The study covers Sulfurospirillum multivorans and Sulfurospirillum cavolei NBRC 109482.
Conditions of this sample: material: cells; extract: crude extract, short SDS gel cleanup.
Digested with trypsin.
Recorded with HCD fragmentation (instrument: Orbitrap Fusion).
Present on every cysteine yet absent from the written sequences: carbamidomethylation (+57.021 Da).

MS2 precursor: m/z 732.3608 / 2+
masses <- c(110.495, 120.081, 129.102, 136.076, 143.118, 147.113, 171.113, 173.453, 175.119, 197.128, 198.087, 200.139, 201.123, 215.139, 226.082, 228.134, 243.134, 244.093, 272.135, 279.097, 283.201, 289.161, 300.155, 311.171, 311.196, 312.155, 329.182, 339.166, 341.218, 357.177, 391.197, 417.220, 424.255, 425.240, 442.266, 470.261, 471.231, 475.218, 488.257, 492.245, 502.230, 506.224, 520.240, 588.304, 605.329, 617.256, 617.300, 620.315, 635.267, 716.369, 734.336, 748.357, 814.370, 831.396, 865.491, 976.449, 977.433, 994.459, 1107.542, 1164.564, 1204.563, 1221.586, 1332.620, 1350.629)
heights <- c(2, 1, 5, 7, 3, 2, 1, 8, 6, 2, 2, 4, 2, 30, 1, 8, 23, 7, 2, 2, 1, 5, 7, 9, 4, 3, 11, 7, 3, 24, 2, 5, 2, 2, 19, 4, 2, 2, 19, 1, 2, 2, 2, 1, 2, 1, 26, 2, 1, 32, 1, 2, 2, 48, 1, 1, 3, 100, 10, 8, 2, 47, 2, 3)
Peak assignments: 175.119 (y1 +R), 289.161 (y2 +N), 417.220 (y3 +Q), 488.257 (y4 +A), 617.300 (y5 +E), 716.369 (y6 +V), 831.396 (y7 +D), 994.459 (y8 +Y), 1107.542 (y9 +I), 1164.564 (y10 +G), 1221.586 (y11 +G), 1350.629 (y12 +E), 243.134 (b2 +LE), 300.155 (b3 +G), 357.177 (b4 +G), 470.261 (b5 +I), 748.357 (b7 +YD), 272.135 (y2-NH3), 471.231 (y4-NH3), 814.370 (y7-NH3), 977.433 (y8-NH3), 1204.563 (y11-NH3), 1332.620 (y12-H2O), 339.166 (b4-H2O), 215.139 (a2), 329.182 (a4), 442.266 (a5), 143.118 (internal-GI-CO), 171.113 (internal-GI), 226.082 (internal-EGG-H2O), 228.134 (internal-GGI), 244.093 (internal-EGG), 279.097 (internal-YD), 391.197 (internal-GGIY), 136.076 (imm. Y)
Peptide: LEGGIYDVEAQNR
Match confidence: 0.99
Alternatives: none
Modifications: none; Formula: C62H98N18O23; Mass error: +1.2 ppm; Matched intensity: 87%; Backbone bonds with an ion: 12 of 12; Observed mass: 1462.707 Da